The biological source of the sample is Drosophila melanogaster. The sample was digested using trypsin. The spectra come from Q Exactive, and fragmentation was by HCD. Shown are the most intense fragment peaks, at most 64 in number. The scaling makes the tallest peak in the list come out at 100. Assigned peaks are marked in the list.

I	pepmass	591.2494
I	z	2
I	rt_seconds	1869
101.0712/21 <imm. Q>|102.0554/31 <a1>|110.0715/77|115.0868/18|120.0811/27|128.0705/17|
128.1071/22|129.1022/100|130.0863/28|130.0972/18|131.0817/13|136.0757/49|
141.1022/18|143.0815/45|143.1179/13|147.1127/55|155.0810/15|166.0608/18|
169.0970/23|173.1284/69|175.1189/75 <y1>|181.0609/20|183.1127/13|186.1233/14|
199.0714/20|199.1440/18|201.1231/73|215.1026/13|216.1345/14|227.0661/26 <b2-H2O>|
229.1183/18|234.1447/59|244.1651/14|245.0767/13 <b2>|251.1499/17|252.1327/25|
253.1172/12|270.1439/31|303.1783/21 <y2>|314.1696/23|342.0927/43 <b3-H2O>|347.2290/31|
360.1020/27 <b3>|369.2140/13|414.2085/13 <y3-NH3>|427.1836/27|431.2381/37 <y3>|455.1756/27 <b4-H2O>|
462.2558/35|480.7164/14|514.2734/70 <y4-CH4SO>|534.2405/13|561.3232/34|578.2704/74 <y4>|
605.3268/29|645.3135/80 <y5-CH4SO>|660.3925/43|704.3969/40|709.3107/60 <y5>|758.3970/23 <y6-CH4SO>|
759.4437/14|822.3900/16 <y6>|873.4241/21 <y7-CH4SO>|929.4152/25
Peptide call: EDDLMM(ox)QQR (0.98)
Elemental formula: C45H76N14O19S2
Calculated monoisotopic mass: 1180.4853 Da
Error: -0.9 ppm
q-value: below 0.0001
Precursor neutral mass: 1180.484 Da
Order not fixed by the main ion series: E1-D2